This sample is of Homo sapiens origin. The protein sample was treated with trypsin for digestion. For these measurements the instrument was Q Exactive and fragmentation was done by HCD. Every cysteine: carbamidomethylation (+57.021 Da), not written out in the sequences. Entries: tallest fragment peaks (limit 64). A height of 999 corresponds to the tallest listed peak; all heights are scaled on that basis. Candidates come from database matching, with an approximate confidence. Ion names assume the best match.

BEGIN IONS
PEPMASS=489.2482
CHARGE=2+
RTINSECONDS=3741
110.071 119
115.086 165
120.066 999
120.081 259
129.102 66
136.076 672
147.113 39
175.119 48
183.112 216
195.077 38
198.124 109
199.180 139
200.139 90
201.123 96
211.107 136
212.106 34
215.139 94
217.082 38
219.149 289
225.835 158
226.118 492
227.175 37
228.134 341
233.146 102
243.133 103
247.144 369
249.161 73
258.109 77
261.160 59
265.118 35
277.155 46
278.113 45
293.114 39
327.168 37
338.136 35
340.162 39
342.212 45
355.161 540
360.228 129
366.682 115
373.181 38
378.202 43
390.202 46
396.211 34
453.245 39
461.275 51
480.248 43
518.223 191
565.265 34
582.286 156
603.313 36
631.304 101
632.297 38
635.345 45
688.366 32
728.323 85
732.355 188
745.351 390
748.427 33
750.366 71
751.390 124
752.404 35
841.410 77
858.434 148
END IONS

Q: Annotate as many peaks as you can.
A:
- y1, 120.066
- Y immonium, 136.076
- internal-PQ-CO, 198.124
- a2, 200.139
- b2-NH3, 211.107
- y2-H2O, 215.139
- internal-PQ, 226.118
- b2, 228.134
- internal-YL-CO, 249.161
- internal-QE, 258.109
- internal-EY-CO, 265.118
- internal-YL, 277.155
- internal-EY, 293.114
- internal-NPQ, 340.162
- internal-PQE, 355.161
- y3-H2O, 378.202
- y3, 396.211
- b4, 453.245
- precursor-H2O++, 480.248
- internal-PQEY, 518.223
- b5-NH3, 565.265
- b5, 582.286
- internal-PQEYL, 631.304
- b6-NH3, 728.323
- y6-H2O, 732.355
- b6, 745.351
- y6, 750.366
- b7-NH3, 841.410
- b7, 858.434

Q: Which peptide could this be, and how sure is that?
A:
  LNPQEYLT: confident